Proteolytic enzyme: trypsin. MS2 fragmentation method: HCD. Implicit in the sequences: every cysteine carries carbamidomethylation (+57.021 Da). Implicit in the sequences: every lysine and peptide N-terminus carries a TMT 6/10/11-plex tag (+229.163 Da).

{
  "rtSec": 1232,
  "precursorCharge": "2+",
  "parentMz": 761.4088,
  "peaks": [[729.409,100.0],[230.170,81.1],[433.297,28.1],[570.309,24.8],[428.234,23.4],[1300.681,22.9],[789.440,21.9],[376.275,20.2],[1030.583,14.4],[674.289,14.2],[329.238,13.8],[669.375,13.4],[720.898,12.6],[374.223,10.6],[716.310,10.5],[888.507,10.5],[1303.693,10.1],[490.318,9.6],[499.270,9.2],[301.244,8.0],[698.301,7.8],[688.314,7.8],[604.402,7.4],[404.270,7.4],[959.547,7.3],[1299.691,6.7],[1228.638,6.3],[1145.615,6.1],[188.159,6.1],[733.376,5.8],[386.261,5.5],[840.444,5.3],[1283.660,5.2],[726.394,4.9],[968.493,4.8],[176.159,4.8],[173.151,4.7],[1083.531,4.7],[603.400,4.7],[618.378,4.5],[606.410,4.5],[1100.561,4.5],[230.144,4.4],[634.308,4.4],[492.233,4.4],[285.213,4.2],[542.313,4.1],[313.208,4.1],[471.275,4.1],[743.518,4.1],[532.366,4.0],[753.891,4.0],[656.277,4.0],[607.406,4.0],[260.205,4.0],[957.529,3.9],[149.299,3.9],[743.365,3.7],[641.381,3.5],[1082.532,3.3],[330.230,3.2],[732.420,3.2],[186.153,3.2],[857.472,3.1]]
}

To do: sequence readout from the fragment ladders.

In neutral form, the 2+ precursor at m/z 761.4088 has a mass of 1520.803 Da.

The y series goes from the C-terminus, and its starting value is water plus a proton (19.018):
y1 376.275: +357.257 = K(+229.16)
y2 490.318: +114.043 = N
y3 618.378: +128.060 = Q
y4 732.420: +114.042 = N
y5 789.440: +57.020 = G
y6 888.507: +99.067 = V
y7 959.547: +71.040 = A
y8 1030.583: +71.036 = A
y9 1145.615: +115.032 = D
What is left from the last y ion to MH+: 376.20 = M(+15.99) with the terminal +229.16

Take a proton (1.007) as the start and read the b series from the N-terminus:
b2 492.233: +491.226 = a gap (could be D + M(+15.99), or M + M, after taking off the terminal +229.16, in either order)
b4 634.308: +142.075 = maybe A + A
b5 733.376: +99.068 = V

The match is M[Oxidation]DAAVGNQNK (calculated mass 1520.802 Da).

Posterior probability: 0.99
Annotation: y1 at 376.275, y2 at 490.318, y3 at 618.378, y4 at 732.420, y5 at 789.440, y6 at 888.507, y7 at 959.547, y8 at 1030.583, y9 at 1145.615, b2 at 492.233, b4 at 634.308, b5 at 733.376, b2-CH4SO at 428.234, b3-CH4SO at 499.270, b4-CH4SO at 570.309, b5-CH4SO at 669.375, b6-CH4SO at 726.394, b7-CH4SO at 840.444, b8-CH4SO at 968.493, parent-CH4SO++ at 729.409, cleaved tag at 230.170